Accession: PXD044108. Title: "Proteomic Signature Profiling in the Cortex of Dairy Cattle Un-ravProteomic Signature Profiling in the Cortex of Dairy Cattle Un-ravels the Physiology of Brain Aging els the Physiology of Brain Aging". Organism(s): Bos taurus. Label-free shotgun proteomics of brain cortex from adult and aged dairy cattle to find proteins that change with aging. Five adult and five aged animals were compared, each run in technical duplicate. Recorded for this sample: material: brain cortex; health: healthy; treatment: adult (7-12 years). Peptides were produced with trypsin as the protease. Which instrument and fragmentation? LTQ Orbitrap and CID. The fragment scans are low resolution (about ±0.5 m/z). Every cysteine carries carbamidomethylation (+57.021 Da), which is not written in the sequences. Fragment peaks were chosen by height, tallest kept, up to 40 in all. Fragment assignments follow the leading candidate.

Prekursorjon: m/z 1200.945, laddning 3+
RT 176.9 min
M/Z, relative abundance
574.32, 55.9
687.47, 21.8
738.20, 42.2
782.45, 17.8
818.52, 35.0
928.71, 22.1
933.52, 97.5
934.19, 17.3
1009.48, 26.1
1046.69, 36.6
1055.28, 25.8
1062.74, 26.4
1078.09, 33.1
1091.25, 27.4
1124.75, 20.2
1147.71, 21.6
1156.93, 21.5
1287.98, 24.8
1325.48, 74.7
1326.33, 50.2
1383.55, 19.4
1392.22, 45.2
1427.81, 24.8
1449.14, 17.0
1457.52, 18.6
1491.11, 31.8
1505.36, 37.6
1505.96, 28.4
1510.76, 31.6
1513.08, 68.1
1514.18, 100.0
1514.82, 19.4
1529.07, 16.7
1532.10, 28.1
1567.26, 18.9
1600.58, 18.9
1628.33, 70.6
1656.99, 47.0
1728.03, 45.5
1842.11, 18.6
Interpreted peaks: 574.32 -> y6 | 687.47 -> y7 +L | 818.52 -> y8 +M | 933.52 -> y9 +D | 1046.69 -> y10 +L | 1147.71 -> y11 +T | 1287.98 -> y25(2+) | 1600.58 -> b16 | 1842.11 -> b18 +QL | 1078.09 -> b21(2+) +LAE | 1392.22 -> b27(2+) | 1457.52 -> b28(2+) +M | 1514.18 -> b29(2+) +L | 1628.33 -> b31(2+) +DL | 1656.99 -> b32(2+) +G | 1728.03 -> b34(2+) +AA | 1009.48 -> b10-H2O | 1383.55 -> b27-H2O(2+) | 1505.36 -> b29-H2O(2+)
Suggested sequence: YFVSSGSVTVNADSSVQLLAEEAVTLDMLDLGAAK (probable, 90%)
Modifications: none
Share of listed intensity explained: 55%
Backbone bonds with an ion: 13 of 34
Source protein: ATP synthase F(1) complex subunit delta, mitochondrial (ATP5F1D, P05630)
Location: 97-131
Taxon: Bos taurus
Neutral mass: 3599.813 Da